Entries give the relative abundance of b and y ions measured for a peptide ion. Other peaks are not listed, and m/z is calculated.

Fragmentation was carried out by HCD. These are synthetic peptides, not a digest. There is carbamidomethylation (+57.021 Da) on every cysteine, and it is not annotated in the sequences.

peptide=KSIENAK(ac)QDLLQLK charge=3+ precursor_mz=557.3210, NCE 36
1. 147.113 33 y1
2. 216.134 7 b2
3. 260.197 59 y2
4. 329.218 16 b3
5. 388.255 43 y3
6. 407.227 9 b7^2+
7. 458.261 29 b4
8. 471.256 2 b8^2+
9. 501.340 73 y4
10. 514.311 9 y8^2+
11. 528.770 6 b9^2+
12. 572.304 20 b5
13. 614.424 55 y5
14. 643.341 82 b6
15. 729.451 100 y6
16. 813.446 36 b7
17. 857.509 81 y7
18. 941.505 2 b8
19. 1027.615 7 y8
20. 1056.532 23 b9
21. 1169.616 8 b10

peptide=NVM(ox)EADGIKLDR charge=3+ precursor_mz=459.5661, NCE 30
1. 175.119 33 y1
2. 214.119 18 b2
3. 266.166 10 y4^2+
4. 290.146 10 y2
5. 351.219 27 y6^2+
6. 361.154 4 b3
7. 403.230 35 y3
8. 408.732 12 y7^2+
9. 444.251 25 y8^2+
10. 508.772 54 y9^2+
11. 531.325 37 y4
12. 582.290 100 y10^2+
13. 631.824 46 y11^2+
14. 644.409 5 y5
15. 701.430 34 y6
16. 816.457 29 y7
17. 887.495 25 y8
18. 1016.537 10 y9

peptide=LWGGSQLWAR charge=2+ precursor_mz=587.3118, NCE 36
1. 175.119 7 y1
2. 246.156 5 y2
3. 300.171 7 b2
4. 432.235 6 y3
5. 545.319 5 y4
6. 629.304 2 b6
7. 673.378 3 y5
8. 760.410 4 y6
9. 817.432 10 y7
10. 874.453 100 y8
11. 1060.532 9 y9

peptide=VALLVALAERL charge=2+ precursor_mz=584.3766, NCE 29
1. 132.102 11 y1
2. 171.113 32 b2
3. 284.197 66 b3
4. 288.203 6 y2
5. 397.281 32 b4
6. 417.246 12 y3
7. 488.283 31 y4
8. 496.349 9 b5
9. 567.386 9 b6
10. 601.367 34 y5
11. 672.404 95 y6
12. 771.472 100 y7
13. 884.556 44 y8
14. 997.640 21 y9
15. 1068.678 7 y10

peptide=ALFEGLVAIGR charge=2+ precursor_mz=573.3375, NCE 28
1. 175.119 2 y1
2. 185.128 30 b2
3. 232.140 17 y2
4. 332.197 17 b3
5. 345.224 13 y3
6. 416.262 42 y4
7. 461.239 6 b4
8. 481.277 15 y9^2+
9. 515.330 51 y5
10. 518.261 5 b5
11. 628.414 15 y6
12. 631.345 7 b6
13. 685.436 100 y7
14. 730.413 3 b7
15. 801.451 3 b8
16. 814.478 58 y8
17. 961.547 55 y9

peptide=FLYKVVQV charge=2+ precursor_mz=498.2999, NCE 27
1. 118.086 19 y1
2. 246.145 11 y2
3. 261.160 42 b2
4. 345.213 3 y3
5. 375.731 3 b6^2+
6. 424.223 4 b3
7. 439.760 7 b7^2+
8. 444.282 2 y4
9. 552.318 4 b4
10. 572.377 9 y5
11. 651.386 20 b5
12. 735.440 100 y6
13. 750.455 32 b6
14. 848.524 14 y7
15. 878.513 20 b7

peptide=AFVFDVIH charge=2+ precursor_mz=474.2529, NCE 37
1. 156.077 100 y1
2. 219.113 32 b2
3. 269.161 30 y2
4. 318.181 2 b3
5. 368.229 5 y3
6. 483.256 9 y4
7. 630.325 16 y5
8. 729.393 5 y6

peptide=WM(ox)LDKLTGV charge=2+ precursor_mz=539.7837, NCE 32
1. 118.086 29 y1
2. 175.108 64 y2
3. 276.155 28 y3
4. 334.122 49 b2
5. 389.239 6 y4
6. 447.206 8 b3
7. 452.733 4 b7^2+
8. 517.334 22 y5
9. 562.233 7 b4
10. 632.361 53 y6
11. 690.328 4 b5
12. 745.445 100 y7
13. 803.412 12 b6
14. 892.481 62 y8
15. 904.460 9 b7
16. 961.481 6 b8

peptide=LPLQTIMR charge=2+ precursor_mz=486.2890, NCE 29
1. 175.119 4 y1
2. 211.144 19 b2
3. 306.159 3 y2
4. 324.228 2 b3
5. 381.221 3 y6^2+
6. 419.243 4 y3
7. 429.747 100 y7^2+
8. 452.287 1 b4
9. 520.291 18 y4
10. 648.350 36 y5
11. 761.434 35 y6
12. 858.487 18 y7

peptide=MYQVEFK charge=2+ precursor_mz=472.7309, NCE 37
1. 147.113 53 y1
2. 294.181 100 y2
3. 295.111 9 b2
4. 423.170 5 b3
5. 423.224 30 y3
6. 522.292 31 y4
7. 650.351 20 y5
8. 813.414 27 y6

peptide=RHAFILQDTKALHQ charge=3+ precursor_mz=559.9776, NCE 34
1. 147.076 54 y1
2. 183.106 3 b3^2+
3. 256.640 23 b4^2+
4. 284.135 48 y2
5. 294.167 5 b2
6. 298.679 3 y5^2+
7. 313.182 19 b5^2+
8. 349.203 12 y6^2+
9. 365.204 24 b3
10. 369.724 6 b6^2+
11. 397.219 12 y3
12. 406.717 4 y7^2+
13. 433.753 3 b7^2+
14. 468.257 24 y4
15. 470.746 3 y8^2+
16. 491.267 5 b8^2+
17. 512.273 98 b4
18. 527.288 3 y9^2+
19. 541.791 2 b9^2+
20. 596.352 14 y5
21. 605.838 4 b10^2+
22. 625.357 100 b5
23. 641.357 13 b11^2+
24. 657.364 6 y11^2+
25. 697.399 15 y6
26. 697.899 5 b12^2+
27. 738.441 37 b6
28. 766.428 15 b13^2+
29. 812.426 24 y7
30. 866.500 7 b7
31. 940.485 9 y8
32. 981.526 19 b8
33. 1053.569 7 y9
34. 1082.574 4 b9
35. 1210.669 1 b10
36. 1394.790 2 b12

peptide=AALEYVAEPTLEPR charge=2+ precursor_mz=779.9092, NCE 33
1. 143.081 7 b2
2. 175.119 4 y1
3. 256.166 22 b3
4. 272.172 55 y2
5. 385.208 19 b4
6. 401.214 5 y3
7. 506.277 2 y9^2+
8. 514.298 2 y4
9. 548.271 9 b5
10. 615.346 3 y5
11. 647.340 4 b6
12. 712.399 100 y6
13. 718.377 1 b7
14. 841.441 32 y7
15. 912.479 93 y8
16. 1011.547 52 y9
17. 1174.610 42 y10
18. 1303.653 14 y11
19. 1416.737 1 y12